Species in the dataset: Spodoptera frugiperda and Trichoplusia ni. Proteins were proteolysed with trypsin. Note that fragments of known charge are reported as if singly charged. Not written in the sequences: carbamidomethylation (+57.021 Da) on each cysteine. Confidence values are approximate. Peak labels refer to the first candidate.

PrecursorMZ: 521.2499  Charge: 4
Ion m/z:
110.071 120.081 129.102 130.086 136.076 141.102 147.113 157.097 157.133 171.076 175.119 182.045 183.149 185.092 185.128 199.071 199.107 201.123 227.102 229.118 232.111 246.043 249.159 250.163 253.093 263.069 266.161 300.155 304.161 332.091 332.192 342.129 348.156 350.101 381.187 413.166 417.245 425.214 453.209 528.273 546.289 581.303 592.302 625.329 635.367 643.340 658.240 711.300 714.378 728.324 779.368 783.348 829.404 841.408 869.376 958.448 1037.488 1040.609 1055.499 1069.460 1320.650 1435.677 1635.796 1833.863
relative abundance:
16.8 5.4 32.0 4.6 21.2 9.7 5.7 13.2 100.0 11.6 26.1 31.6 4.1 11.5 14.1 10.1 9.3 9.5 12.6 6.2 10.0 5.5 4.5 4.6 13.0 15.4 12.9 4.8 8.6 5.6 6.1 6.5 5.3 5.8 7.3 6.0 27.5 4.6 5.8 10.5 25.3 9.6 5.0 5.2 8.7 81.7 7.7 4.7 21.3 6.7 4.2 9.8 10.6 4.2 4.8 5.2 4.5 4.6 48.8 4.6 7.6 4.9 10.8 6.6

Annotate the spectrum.
y1 +R 175.119
y2 +E 304.161
y3 +L 417.245
y4 +E 546.289
y5 +P 643.340
y6 +A 714.378
y7 +D 829.404
y8 +E 958.448
y9 +P 1055.499
y10++ +K 592.302
y11 +H 1320.650
y12 +D 1435.677
y14 +SI 1635.796
b2 +AI 185.128
b3 +D 300.155
y4-H2O 528.273
y5-H2O 625.329
y9-H2O 1037.488
y16-CH4SO 1833.863
a2 157.133
internal-PE-CO 199.107
internal-SI 201.123
internal-PE 227.102
internal-ID 229.118
internal-DH 253.093
internal-DM(ox) 263.069
internal-HK 266.161
internal-DM(ox)S-H2O 332.091
internal-PED 342.129
internal-M(ox)SI 348.156
internal-DM(ox)S 350.101
internal-DHK 381.187
internal-PEDA 413.166
internal-SIDH 453.209
imm. H 110.071

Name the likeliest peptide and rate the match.
AIDM(ox)SIDHKPEDAPELER
Conf.: secure, 99%

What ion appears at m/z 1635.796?
Assignment for m/z 1635.796: y14, i.e. the last 14 residues (SIDHKPEDAPELER), charge 1+.

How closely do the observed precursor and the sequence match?
Calc. m/z 521.2507, error -1.5 ppm.

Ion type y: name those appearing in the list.
y1, y2, y3, y4, y5, y6, y7, y8, y9, y10, y11, y12 and y14.